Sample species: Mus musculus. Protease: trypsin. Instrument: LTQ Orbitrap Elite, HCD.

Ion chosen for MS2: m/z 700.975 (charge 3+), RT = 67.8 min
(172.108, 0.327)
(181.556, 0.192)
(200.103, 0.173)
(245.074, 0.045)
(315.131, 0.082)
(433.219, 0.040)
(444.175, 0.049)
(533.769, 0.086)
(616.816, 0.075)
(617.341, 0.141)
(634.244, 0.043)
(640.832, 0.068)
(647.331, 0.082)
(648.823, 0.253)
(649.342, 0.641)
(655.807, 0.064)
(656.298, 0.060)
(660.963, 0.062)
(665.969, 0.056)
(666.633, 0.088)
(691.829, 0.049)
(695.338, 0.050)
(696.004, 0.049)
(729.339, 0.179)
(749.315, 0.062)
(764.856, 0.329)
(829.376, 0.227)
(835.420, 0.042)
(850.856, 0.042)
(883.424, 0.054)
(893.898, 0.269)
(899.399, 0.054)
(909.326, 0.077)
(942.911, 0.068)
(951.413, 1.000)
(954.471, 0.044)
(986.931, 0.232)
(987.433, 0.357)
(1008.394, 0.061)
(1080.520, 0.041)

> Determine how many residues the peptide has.
Number of residues: 17.

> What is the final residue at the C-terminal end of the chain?
Arginine (R)

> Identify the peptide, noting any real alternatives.
(+57.02)-AADEEAFEDNSEEYIRR
Est. probability: 85%
Other possibilities: n/a

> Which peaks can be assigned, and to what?
y15^2+ (951.413); y16^2+ M+1 (987.433); y12^2+ (764.856); a2 (172.108); y14^2+ (893.898); y16^2+ (986.931); y13^2+ (829.376); y11^2+ (729.339); b2 (200.103); y8^2+ (533.769); b3 (315.131); y10^2+ (655.807); b4 (444.175)

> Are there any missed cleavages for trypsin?
Count: 1. Location: after R16.

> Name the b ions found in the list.
b2, b3 and b4.

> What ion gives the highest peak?
That's y15^2+ at m/z 951.413, in other words the last 15 residues (DEEAFEDNSEEYIRR), charge 2+.

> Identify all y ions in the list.
y8, y10, y11, y12, y13, y14, y15 and y16.